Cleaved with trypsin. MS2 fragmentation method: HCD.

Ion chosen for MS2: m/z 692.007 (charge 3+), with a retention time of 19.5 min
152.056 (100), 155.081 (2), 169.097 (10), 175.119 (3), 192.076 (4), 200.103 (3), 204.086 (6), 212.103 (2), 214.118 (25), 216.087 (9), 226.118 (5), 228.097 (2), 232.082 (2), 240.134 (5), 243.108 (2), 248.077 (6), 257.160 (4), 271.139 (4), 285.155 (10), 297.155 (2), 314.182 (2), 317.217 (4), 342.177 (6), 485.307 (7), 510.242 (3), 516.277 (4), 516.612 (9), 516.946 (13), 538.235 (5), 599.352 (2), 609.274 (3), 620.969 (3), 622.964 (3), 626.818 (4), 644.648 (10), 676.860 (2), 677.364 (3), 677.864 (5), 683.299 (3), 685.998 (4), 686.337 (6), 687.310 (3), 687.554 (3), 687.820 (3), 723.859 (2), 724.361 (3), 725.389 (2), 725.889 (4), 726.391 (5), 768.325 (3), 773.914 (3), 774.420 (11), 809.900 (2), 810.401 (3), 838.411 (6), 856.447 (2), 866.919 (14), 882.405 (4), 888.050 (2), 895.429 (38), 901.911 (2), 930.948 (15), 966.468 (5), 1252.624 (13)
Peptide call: AAAAGGGATGHPGGGQGAENPAGLK, 99%
Elemental formula: C85H136N30O31 | Intensity explained: 45% | Precursor neutral mass: 2072.999 Da | Termini: one end was not made by the enzyme
Ions assigned:
317.22: y3
485.31: y5
599.35: y6
856.45: y9
1252.62: y14
626.82: y14^2
723.86: y16^2
809.90: y18^2
838.41: y19^2
866.92: y20^2
895.43: y21^2
930.95: y22^2
620.97: y22^3
966.47: y23^2
644.65: y23^3
214.12: b3
285.16: b4
342.18: b5
257.16: a4
314.18: a5
686.00: precursor-H2O^3
686.34: precursor-NH3^3
200.10: internal-AAG
212.10: internal-PGG
226.12: internal-PAG
243.11: internal-GGQ
271.14: internal-AAAG
724.36: y16^2 M+1
810.40: y18^2 M+1